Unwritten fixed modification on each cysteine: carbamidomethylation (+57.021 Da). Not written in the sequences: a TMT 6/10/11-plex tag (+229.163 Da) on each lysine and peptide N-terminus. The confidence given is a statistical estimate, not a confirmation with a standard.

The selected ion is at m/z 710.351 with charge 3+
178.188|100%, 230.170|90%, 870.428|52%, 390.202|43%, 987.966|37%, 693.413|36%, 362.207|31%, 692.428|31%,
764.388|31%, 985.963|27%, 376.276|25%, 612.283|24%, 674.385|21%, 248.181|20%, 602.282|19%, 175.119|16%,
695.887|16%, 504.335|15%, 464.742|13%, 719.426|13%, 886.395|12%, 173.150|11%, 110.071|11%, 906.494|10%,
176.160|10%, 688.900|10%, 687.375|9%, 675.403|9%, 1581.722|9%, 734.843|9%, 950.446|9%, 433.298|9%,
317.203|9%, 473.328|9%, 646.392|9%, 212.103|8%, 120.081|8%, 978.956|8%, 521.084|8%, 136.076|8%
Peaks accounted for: intact tag 230.170, a1 362.207, y1 376.276, b1 390.202, y2 504.335, b3 602.282, y11++ 764.388, y13++ 870.428, y5 906.494
Ranked matches:
1) CPDNTLGVDCIEQK plus a sodium ion in place of a proton (+21.982 Da), site not determined (confidence 0.40)
2) none of these (confidence 0.60)

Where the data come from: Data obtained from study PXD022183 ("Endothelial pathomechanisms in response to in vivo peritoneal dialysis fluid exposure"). Origin (species): Homo sapiens. The proteins were cleaved with trypsin. The measurements used Q Exactive as the mass spectrometer and HCD for fragmentation.